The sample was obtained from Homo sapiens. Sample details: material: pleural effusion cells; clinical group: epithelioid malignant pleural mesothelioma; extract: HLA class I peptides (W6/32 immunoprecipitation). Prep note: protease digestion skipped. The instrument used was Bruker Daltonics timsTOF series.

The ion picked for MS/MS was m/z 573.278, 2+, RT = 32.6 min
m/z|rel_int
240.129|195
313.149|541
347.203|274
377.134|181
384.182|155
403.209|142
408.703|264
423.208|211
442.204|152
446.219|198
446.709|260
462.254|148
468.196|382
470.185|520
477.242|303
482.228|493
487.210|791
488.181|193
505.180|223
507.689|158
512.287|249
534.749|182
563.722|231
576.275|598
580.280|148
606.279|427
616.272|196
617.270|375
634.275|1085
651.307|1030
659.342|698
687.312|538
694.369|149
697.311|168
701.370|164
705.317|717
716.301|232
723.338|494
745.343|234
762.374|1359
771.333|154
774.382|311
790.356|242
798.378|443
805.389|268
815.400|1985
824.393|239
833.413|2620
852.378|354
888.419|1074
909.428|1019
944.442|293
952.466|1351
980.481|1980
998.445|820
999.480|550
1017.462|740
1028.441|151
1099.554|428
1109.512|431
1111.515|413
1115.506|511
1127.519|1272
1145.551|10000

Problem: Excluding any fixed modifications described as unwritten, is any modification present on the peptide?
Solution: Nope.

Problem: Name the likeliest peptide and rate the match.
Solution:
#1 KENDFKAFF [99%]

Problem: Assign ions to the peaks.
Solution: 240.129 -> b2-H2O, 313.149 -> y2, 347.203 -> FKA internal, 384.182 -> y3, 408.703 -> b7-NH3²⁺, 470.185 -> b4-NH3, 482.228 -> b8-NH3²⁺, 487.210 -> b4, 512.287 -> y4, 606.279 -> a5, 616.272 -> b5-H2O, 617.270 -> b5-NH3, 634.275 -> b5, 659.342 -> y5, 745.343 -> b6-NH3, 762.374 -> b6, 774.382 -> y6, 815.400 -> b7-H2O, 833.413 -> b7, 888.419 -> y7, 980.481 -> b8, 999.480 -> y8-H2O, 1017.462 -> y8, 1145.551 -> prec

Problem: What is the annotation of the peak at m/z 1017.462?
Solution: The ion observed at m/z 1017.462 is y8. It represents the last 8 residues (ENDFKAFF), charge 1+.

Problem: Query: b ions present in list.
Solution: b4, b5, b6, b7 and b8.

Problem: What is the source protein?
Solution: 6-phosphofructo-2-kinase/fructose-2,6-bisphosphatase 3 (PFKFB3, Q16875), residues 142 to 150.

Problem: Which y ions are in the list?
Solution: y2, y3, y4, y5, y6, y7 and y8.